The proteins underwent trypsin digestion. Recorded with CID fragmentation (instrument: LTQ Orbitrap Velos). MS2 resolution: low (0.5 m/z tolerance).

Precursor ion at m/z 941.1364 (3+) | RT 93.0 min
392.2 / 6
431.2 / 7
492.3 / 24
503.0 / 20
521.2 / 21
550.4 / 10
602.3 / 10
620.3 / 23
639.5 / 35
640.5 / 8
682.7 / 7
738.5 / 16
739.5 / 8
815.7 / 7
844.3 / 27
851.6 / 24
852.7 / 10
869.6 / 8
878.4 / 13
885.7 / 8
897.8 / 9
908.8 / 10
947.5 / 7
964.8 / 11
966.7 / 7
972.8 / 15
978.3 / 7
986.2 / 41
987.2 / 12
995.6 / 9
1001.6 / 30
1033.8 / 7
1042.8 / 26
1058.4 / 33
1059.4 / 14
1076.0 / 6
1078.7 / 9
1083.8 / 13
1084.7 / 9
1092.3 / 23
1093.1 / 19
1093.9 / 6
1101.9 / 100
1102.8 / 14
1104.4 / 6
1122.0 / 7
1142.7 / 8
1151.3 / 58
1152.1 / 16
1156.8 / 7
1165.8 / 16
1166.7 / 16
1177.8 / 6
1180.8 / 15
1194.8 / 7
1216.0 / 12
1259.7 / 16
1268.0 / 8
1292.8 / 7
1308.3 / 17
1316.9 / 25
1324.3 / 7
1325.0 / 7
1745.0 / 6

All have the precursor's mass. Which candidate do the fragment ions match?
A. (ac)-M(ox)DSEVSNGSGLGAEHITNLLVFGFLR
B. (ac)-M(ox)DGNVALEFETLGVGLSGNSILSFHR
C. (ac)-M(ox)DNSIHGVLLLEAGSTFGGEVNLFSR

A = (ac)-M(ox)DSEVSNGSGLGAEHITNLLVFGFLR.

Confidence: 90%
Ion assignments: [(392.2, "b3"), (492.3, "y4"), (521.2, "b4"), (602.3, "b5-H2O"), (620.3, "b5"), (639.5, "y5"), (640.5, "y5 13C"), (738.5, "y6"), (739.5, "y6 13C"), (815.7, "y14 2+"), (844.3, "y15 2+"), (851.6, "y7"), (852.7, "y7 13C"), (878.4, "b8"), (972.8, "y18 2+"), (986.2, "b19 2+"), (1042.8, "b20 2+"), (1058.4, "y20 2+"), (1078.7, "y9"), (1092.3, "b21 2+"), (1101.9, "y21 2+"), (1151.3, "y22 2+"), (1156.8, "b22-H2O 2+"), (1165.8, "b22 2+"), (1216.0, "y23 2+"), (1268.0, "b24 2+"), (1292.8, "y11"), (1316.9, "y25 2+"), (1324.3, "b25 2+")]